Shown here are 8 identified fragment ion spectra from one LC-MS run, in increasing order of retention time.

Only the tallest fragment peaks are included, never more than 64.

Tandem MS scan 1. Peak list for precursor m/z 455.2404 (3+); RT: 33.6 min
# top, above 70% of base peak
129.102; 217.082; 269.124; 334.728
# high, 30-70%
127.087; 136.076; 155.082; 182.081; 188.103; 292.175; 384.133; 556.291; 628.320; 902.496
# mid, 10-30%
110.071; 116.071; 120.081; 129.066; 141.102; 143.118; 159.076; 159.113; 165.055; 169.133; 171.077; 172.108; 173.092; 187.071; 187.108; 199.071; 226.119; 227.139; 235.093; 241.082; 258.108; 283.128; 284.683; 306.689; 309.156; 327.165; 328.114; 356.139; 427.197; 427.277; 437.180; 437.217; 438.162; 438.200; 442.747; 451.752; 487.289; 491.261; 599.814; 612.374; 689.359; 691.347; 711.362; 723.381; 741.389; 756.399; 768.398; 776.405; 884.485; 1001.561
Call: KTAKDALSSVQES - 90%
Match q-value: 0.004
Peak annotations: 235.093 (y2), 902.496 (b9), 451.752 (b9 2+), 1001.561 (b10), 217.082 (y2-H2O), 884.485 (b9-H2O), 442.747 (b9-H2O 2+)

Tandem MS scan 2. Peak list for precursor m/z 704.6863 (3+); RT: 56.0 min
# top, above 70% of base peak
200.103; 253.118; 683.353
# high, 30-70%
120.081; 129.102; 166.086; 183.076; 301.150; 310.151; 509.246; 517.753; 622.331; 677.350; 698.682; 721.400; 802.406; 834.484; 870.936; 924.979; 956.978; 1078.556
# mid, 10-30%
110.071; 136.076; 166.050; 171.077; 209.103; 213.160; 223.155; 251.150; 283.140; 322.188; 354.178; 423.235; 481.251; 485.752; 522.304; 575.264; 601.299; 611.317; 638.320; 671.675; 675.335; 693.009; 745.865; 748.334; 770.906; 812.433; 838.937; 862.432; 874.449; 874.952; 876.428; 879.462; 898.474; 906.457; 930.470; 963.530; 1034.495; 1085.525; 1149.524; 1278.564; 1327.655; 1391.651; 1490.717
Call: AQTAHIVLEDGTKM[+15.9949]KGYSF - 99%
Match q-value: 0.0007
Peak annotations: 166.086 (y1), 253.118 (y2), 601.299 (y5), 748.334 (y6), 876.428 (y7), 1034.495 (y9), 517.753 (y9 2+), 1149.524 (y10), 575.264 (y10 2+), 1278.564 (y11), 1391.651 (y12), 1490.717 (y13), 745.865 (y13 2+), 802.406 (y14 2+), 870.936 (y15 2+), 906.457 (y16 2+), 956.978 (y17 2+), 638.320 (y17 3+), 200.103 (b2), 301.150 (b3), 509.246 (b5), 622.331 (b6), 721.400 (b7), 834.484 (b8), 963.530 (b9), 1078.556 (b10), 930.470 (b17 2+), 812.433 (y7-CH4SO), 485.752 (y9-CH4SO 2+), 1085.525 (y10-CH4SO), 1327.655 (y12-CH4SO), 838.937 (y15-CH4SO 2+), 874.449 (y16-CH4SO 2+), 924.979 (y17-CH4SO 2+), 183.076 (b2-NH3), 283.140 (b3-H2O), 354.178 (b4-H2O), 481.251 (a5), 683.353 (precursor-CH4SO 3+), 698.682 (precursor-H2O 3+), 209.103 (internal AH), 213.160 (internal IV), 223.155 (internal HI-CO), 251.150 (internal HI), 310.151 (internal TAH), 322.188 (internal AHI), 423.235 (internal TAHI), 110.071 (imm H), 120.081 (imm F), 136.076 (imm Y), 874.952 (y16-CH4SO 2+ isotope)

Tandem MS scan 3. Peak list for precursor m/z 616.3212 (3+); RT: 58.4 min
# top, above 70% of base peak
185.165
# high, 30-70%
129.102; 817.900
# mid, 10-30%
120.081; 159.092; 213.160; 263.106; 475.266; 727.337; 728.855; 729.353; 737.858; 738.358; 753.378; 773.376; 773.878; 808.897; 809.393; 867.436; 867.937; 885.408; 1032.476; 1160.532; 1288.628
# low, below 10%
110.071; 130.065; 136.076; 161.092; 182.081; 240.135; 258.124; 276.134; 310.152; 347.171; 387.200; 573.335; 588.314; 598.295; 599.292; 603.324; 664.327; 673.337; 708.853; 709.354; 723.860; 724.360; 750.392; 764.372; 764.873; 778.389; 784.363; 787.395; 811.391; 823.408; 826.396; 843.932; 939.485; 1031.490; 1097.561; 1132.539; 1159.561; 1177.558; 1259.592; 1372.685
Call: LVETRPAGDGTFQKWAA - 99%
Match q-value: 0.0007
Peak annotations: 161.092 (y2), 347.171 (y3), 475.266 (y4), 603.324 (y5), 750.392 (y6), 753.378 (y14 2+), 817.900 (y15 2+), 867.436 (y16 2+), 213.160 (b2), 939.485 (b9), 1097.561 (b11), 1372.685 (b13), 843.932 (b15 2+), 808.897 (y15-H2O 2+), 809.393 (y15-NH3 2+), 185.165 (a2), 258.124 (internal WA), 276.134 (internal FQ), 387.200 (internal ETR), 120.081 (imm F), 159.092 (imm W), 867.937 (y16 2+ isotope)

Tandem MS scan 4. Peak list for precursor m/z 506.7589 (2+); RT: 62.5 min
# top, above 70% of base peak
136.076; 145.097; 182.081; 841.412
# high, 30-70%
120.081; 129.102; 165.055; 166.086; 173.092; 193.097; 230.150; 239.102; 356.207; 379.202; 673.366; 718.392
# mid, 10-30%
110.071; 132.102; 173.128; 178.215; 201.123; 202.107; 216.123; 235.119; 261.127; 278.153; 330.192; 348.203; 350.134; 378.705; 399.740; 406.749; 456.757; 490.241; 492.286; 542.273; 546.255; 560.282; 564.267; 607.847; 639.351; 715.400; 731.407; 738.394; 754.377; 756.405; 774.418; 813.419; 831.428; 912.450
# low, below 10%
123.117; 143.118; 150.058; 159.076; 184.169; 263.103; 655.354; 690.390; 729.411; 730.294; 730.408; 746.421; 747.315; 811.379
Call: HPIPDLTGY - 99%
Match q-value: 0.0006
Peak annotations: 182.081 (y1), 239.102 (y2), 235.119 (b2), 348.203 (b3), 560.282 (b5), 673.366 (b6), 774.418 (b7), 831.428 (b8), 330.192 (b3-H2O), 542.273 (b5-H2O), 655.354 (b6-H2O), 756.405 (b7-H2O), 378.705 (b7-H2O 2+), 813.419 (b8-H2O), 746.421 (a7), 110.071 (imm H), 136.076 (imm Y)

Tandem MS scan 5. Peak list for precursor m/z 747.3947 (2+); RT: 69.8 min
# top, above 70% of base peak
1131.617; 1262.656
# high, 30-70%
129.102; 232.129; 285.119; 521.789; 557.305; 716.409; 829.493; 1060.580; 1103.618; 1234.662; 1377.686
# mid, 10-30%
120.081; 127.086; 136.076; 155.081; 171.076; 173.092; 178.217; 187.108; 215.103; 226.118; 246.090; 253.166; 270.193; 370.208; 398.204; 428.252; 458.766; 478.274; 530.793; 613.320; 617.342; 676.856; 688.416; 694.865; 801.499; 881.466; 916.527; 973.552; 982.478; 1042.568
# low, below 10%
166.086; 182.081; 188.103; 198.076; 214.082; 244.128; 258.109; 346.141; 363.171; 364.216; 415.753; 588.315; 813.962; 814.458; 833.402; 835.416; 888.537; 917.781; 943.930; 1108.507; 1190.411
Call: LRPSYVLSGSAMNV - 99%
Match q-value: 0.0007
Peak annotations: 232.129 (y2), 363.171 (y3), 270.193 (b2), 617.342 (b5), 716.409 (b6), 829.493 (b7), 916.527 (b8), 458.766 (b8 2+), 973.552 (b9), 1060.580 (b10), 530.793 (b10 2+), 1131.617 (b11), 1262.656 (b12), 215.103 (y2-NH3), 346.141 (y3-NH3), 253.166 (b2-NH3), 478.274 (b9-H2O 2+), 1042.568 (b10-H2O), 521.789 (b10-H2O 2+), 557.305 (b11-H2O 2+), 688.416 (a6), 801.499 (a7), 1103.618 (a11), 1234.662 (a12), 246.090 (internal MN), 136.076 (imm Y)

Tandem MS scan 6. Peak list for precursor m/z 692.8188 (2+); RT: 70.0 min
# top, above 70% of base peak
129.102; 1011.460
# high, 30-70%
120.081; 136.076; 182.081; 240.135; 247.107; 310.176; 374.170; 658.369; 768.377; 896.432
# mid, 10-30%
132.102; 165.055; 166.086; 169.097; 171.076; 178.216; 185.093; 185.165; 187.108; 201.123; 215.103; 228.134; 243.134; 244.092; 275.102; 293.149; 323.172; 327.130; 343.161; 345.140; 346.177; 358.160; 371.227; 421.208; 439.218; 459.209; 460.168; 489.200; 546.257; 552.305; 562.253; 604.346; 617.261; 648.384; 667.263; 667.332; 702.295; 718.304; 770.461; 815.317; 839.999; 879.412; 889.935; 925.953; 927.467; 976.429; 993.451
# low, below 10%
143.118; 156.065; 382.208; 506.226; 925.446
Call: [-17.0265]-QYVDQTDLEKY - 99%
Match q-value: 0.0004
Peak annotations: 182.081 (y1), 310.176 (y2), 439.218 (y3), 552.305 (y4), 667.332 (y5), 768.377 (y6), 896.432 (y7), 1011.460 (y8), 275.102 (b2), 374.170 (b3), 489.200 (b4), 617.261 (b5), 718.304 (b6), 293.149 (y2-NH3), 421.208 (y3-H2O), 879.412 (y7-NH3), 993.451 (y8-H2O), 815.317 (b7-H2O), 247.107 (a2), 346.177 (a3), 187.108 (internal VD-CO), 215.103 (internal VD), 243.134 (internal LE), 244.092 (internal DQ), 327.130 (internal DQT-H2O), 343.161 (internal VDQ), 345.140 (internal DQT), 358.160 (internal DLE), 371.227 (internal LEK), 459.209 (internal TDLE), 460.168 (internal DQTD), 506.226 (internal YVDQ), 136.076 (imm Y)

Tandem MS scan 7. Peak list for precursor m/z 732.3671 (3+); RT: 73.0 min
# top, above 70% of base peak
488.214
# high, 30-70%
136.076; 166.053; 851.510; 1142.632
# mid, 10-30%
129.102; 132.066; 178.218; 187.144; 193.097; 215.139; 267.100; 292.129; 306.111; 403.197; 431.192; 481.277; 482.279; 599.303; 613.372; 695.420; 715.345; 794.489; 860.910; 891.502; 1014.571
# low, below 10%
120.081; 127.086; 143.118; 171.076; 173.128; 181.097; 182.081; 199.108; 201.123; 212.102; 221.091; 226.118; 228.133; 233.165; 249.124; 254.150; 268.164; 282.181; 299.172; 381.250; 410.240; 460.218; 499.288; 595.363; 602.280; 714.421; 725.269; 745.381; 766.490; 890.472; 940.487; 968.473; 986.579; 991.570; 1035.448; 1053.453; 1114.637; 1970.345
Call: LGRIPSAVGYQPTLATDMGTM[+15.9949] - 90%
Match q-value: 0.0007
Peak annotations: 166.053 (y1), 267.100 (y2), 1053.453 (y10), 695.420 (b7), 794.489 (b8), 851.510 (b9), 1014.571 (b10), 1142.632 (b11), 306.111 (y3-H2O), 1035.448 (y10-H2O), 143.118 (a2), 766.490 (a8), 986.579 (a10), 1114.637 (a11), 228.133 (internal AVG), 599.303 (internal PTLATD), 136.076 (imm Y)

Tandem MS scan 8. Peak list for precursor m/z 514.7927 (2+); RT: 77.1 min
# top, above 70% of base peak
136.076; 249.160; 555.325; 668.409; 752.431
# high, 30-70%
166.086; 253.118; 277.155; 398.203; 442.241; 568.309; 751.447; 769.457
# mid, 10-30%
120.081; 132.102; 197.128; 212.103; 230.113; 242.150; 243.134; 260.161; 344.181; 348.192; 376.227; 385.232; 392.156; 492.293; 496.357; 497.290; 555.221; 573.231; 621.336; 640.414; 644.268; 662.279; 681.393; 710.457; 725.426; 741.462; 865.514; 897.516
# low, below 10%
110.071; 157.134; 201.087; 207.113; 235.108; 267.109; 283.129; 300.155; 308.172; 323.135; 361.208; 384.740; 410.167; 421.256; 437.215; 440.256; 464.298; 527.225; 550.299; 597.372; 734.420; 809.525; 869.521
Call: YLAIGIHEL - 99%
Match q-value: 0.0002
Peak annotations: 132.102 (y1), 398.203 (y3), 568.309 (y5), 681.393 (y6), 752.431 (y7), 865.514 (y8), 277.155 (b2), 348.192 (b3), 243.134 (y2-H2O), 550.299 (y5-H2O), 734.420 (y7-H2O), 249.160 (a2), 242.150 (internal AIG), 308.172 (internal GIH), 421.256 (internal IGIH), 437.215 (internal GIHE), 110.071 (imm H), 136.076 (imm Y)

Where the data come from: Sample: Homo sapiens. The sample: extract: HLA-I bound peptides (immunoprecipitation). The experiment did not involve protease digestion of the sample. The instrument was Orbitrap Fusion Lumos, and the fragmentation method was HCD.